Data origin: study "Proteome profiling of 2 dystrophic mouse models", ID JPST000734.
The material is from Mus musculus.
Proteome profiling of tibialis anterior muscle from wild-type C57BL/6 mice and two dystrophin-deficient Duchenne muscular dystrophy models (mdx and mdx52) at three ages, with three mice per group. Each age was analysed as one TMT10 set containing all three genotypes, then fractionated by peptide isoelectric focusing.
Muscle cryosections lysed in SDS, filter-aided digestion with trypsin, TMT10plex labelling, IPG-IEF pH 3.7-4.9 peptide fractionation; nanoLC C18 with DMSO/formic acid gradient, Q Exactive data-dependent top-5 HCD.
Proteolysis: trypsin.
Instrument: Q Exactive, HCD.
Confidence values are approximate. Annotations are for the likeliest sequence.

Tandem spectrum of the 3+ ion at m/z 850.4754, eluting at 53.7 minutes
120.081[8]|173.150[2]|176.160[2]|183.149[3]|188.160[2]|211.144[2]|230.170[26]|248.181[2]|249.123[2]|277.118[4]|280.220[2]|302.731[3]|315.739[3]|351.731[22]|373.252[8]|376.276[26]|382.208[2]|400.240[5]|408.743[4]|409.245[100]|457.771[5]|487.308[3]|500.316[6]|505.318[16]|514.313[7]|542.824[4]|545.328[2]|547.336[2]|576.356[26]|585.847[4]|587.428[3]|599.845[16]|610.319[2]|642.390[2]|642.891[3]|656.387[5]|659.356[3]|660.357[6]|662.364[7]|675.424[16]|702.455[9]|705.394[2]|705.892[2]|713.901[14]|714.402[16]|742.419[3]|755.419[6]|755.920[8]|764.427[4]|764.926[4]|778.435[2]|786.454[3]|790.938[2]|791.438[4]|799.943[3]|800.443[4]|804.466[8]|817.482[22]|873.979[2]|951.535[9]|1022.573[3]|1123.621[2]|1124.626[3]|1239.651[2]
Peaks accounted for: y1 +K(tmt) 376.28 | y2 +E 505.32 | y3 +A 576.36 | y4 +V 675.42 | y5 +E 804.47 | y6 +F 951.54 | y7 +A 1022.57 | y8 +T 1123.62 | b1 +(tmt)-K(tmt) 587.43 | b2 +D 702.46 | b2(2+) 351.73 | b3 +D 817.48 | b3(2+) 409.25 | b4(2+) +P 457.77 | b5(2+) +I 514.31 | b6(2+) +G 542.82 | b7(2+) +N 599.85 | b8(2+) +L 656.39 | b9(2+) +N(deam) 713.90 | b10(2+) +T 764.43 | b11(2+) +A 799.94 | y2-H2O 487.31 | y5-H2O 786.45 | b3-H2O(2+) 400.24 | b9-NH3(2+) 705.39 | b10-H2O(2+) 755.42 | b11-H2O(2+) 790.94 | int(PI-CO) 183.15 | int(PI) 211.14 | int(FE-CO) 249.12 | int(FE) 277.12 | int(PIGN) 382.21 | int(PIGNLN(deam)) 610.32 | imm. F 120.08 | whole tag 230.17 | b9-NH3(2+) 13C 705.89 | b9(2+) 13C 714.40 | b10-H2O(2+) 13C 755.92 | b10(2+) 13C 764.93 | b11-H2O(2+) 13C 791.44 | b11(2+) 13C 800.44 | y8 13C 1124.63
Sequences that fit:
* (tmt)-K(tmt)DDPIGNLN(deam)TAFEVAEK(tmt) [99%]
Mods: a TMT 6/10/11-plex tag on the N-terminus, a TMT 6/10/11-plex tag on K1, deamidation on N9 and a TMT 6/10/11-plex tag on K17; Monoisotopic mass: 2548.3993 Da; Share of listed intensity explained: 86%; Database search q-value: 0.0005; From protein: Alpha-actinin-3 (Actn3, O88990); Position in protein: 211-227; Organism: Mus musculus; Measured neutral mass: 2548.404 Da; Order taken from the database: none